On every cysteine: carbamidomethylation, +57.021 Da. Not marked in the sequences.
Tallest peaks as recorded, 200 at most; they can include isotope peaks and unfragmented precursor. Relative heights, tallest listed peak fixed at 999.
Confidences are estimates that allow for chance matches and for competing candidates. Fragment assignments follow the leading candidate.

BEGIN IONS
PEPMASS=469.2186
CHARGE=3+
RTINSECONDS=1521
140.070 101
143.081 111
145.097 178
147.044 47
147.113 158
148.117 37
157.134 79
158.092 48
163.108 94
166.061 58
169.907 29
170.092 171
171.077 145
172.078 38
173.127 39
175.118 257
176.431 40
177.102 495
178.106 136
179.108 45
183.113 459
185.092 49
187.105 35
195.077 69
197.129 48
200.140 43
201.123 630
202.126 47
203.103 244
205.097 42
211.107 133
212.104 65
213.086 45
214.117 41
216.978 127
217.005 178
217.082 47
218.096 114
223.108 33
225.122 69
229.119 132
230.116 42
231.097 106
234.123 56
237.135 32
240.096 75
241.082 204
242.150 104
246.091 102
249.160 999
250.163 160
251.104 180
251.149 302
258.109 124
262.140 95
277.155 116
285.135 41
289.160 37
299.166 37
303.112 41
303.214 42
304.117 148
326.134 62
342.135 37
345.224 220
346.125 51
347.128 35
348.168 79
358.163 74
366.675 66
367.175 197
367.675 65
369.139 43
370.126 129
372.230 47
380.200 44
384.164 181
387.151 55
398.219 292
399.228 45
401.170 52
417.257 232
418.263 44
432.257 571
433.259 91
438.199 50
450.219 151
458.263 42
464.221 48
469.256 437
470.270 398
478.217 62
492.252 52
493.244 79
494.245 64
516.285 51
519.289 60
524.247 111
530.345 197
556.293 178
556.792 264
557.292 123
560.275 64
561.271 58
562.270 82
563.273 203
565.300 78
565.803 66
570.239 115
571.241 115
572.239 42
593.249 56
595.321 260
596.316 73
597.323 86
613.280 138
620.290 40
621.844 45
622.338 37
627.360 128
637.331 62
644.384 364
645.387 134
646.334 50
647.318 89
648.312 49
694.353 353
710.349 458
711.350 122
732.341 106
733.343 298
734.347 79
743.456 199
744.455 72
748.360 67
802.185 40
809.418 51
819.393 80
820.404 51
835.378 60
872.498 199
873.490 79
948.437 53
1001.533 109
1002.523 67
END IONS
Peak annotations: 147.113: y(1) +K; 262.140: y(2) +D; 450.219: y(4) +ST; 613.280: y(5) +Y; 211.107: b(2) +(-17.03)-QV; 348.168: b(3) +H; 646.334: b(6) +IGQ; 183.113: a(2); 148.117: y(1) isotope
Putative IDs:
  (-17.03)-QVHIGQM(+15.99)YSTDK (prob. 90%)
PTMs: cyclisation to pyroglutamate on the N-terminus and oxidation on M7
Chemical formula: C60H92N16O21S
Bonds covered: 7 of 11
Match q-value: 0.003
Protein's organism: Bos taurus
Order taken from the database: Q1-V2, I4-Q6, S9-T10
Likely co-fragmented peptide: YLQEEVNINRK/3 at m/z 469.25, with 277.155: b(2); 303.214: y(2); 417.257: y(3); 530.345: y(4); 644.384: y(5); 743.456: y(6); 872.498: y(7); 1001.533: y(8)

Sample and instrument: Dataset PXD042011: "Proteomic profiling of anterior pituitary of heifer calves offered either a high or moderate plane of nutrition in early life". The sample is from Bos taurus. Experimental condition: material: anterior pituitary; time: 21 weeks of age. The protease used was trypsin. The fragmentation method was HCD, and the measurements were made on Q Exactive HF.